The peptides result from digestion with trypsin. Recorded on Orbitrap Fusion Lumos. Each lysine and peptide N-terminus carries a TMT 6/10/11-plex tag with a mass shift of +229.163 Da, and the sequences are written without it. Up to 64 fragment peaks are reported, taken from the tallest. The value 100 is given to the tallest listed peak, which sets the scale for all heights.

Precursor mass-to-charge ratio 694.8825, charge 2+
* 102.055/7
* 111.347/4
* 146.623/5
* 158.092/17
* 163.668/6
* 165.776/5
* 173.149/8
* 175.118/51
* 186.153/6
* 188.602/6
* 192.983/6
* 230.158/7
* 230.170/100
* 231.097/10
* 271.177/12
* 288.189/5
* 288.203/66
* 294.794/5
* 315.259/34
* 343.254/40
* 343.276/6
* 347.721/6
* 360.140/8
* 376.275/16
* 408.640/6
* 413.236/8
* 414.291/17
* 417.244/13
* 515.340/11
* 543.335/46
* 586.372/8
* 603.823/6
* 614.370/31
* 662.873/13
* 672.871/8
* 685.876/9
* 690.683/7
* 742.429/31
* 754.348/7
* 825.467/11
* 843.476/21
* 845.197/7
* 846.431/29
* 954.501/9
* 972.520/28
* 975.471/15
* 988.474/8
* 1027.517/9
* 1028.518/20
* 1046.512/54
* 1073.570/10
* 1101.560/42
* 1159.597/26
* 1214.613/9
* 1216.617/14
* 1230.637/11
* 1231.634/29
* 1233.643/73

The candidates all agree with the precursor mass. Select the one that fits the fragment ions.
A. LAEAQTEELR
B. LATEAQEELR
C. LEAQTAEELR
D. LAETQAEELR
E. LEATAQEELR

Select A (LAEAQTEELR). b and y ions that find a matching peak: 14 for A, 11 for B, 10 for C, 12 for D and 10 for E.

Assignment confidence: 0.99
Labelled peaks:
  102.055 immonium E
  158.092 y1-NH3+
  175.118 y1+
  230.170 cleaved tag
  231.097 internal-TE
  271.177 y2-NH3+
  288.203 y2+
  315.259 a1+
  343.254 b1+
  360.140 internal-TEE
  414.291 b2+
  417.244 y3+
  515.340 a3+
  543.335 b3+
  586.372 a4+
  614.370 b4+
  685.876 parent-H2O++
  742.429 b5+
  825.467 b6-H2O+
  843.476 b6+
  846.431 y7+
  954.501 b7-H2O+
  972.520 b7+
  975.471 y8+
  1046.512 y9+
  1073.570 a8+
  1101.560 b8+